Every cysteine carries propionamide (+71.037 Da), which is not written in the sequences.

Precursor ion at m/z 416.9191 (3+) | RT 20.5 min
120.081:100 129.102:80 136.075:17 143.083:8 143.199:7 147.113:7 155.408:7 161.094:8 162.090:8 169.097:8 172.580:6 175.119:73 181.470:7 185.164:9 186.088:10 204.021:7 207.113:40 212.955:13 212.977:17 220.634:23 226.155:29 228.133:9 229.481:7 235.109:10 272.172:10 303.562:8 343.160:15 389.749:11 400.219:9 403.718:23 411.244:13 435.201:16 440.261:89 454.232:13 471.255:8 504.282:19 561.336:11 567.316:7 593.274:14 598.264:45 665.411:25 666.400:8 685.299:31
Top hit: KINDLPKPAPR (very high)
Modifications: none
Calculated mass: 1247.7350 Da
Error: +0.4 ppm
Share of listed intensity explained: 35%
Cleavages seen: 6 of 10
Protein's organism: Bos taurus
Precursor neutral mass: 1247.735 Da
Stretches of unproven order: K1-I2, N3-D4, P6-K7, P8-A9
Peaks accounted for: 175.119: y1; 272.172: y2; 440.261: y4; 220.634: y4++; 665.411: y6; 389.749: y7++; 504.282: y9++; 471.255: b4; 454.232: b4-NH3; 567.316: b5-NH3; 411.244: parent-NH3+++; 343.160: int(IND)

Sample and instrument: Sample: Bos taurus. Sample details: strain: German Holstein; material: kidney cortex and medulla; medium: total mixed ration, 15% crude protein. Digestion enzyme: trypsin. The mass spectrometer used for acquisition was Q Exactive HF.